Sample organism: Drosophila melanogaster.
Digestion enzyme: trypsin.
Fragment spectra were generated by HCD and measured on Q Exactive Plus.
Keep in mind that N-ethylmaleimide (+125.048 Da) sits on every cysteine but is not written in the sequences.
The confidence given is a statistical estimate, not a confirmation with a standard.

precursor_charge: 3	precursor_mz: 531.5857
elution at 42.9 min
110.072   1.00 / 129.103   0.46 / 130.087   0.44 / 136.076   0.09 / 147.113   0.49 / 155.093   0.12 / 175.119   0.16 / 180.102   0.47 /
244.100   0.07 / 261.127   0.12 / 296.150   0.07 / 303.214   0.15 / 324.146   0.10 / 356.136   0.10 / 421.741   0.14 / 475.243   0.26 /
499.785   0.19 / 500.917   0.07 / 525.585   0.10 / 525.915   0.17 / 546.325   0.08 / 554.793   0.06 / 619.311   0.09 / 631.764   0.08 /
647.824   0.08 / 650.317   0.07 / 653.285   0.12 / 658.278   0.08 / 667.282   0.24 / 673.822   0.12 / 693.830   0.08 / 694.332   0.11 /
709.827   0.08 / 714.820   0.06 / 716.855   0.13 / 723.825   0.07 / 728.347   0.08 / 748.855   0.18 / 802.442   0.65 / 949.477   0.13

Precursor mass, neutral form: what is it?
The value is 1591.735 Da, the product of (m/z − 1.00728) and 3.

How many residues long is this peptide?
12 residues in total.

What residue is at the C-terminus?
Lysine, i.e. K.

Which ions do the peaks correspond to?
147.113 -> y1 +K; 421.741 -> y7^2; 554.793 -> y9^2 +HE; 619.311 -> y10^2 +E; 728.347 -> y11^2 +W(diox); 356.136 -> b2 +HW(diox); 631.764 -> b9^2; 667.282 -> b10^2 +A; 723.825 -> b11^2 +I; 129.103 -> y1-H2O; 130.087 -> y1-NH3; 658.278 -> b10-H2O^2; 714.820 -> b11-H2O^2; 525.585 -> precursor-H2O^3; 525.915 -> precursor-NH3^3; 110.072 -> immonium H

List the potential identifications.
#1 HW(diox)EHEERPEAIK: probable, 90%

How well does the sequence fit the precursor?
Theoretical m/z = 531.5866, thus error = -1.7 ppm.

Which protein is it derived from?
Hypoxia up-regulated protein 1 (Grp170, O46067), residues 750 to 761 (shared; other genes: 1).

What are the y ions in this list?
y1, y7, y9, y10 and y11.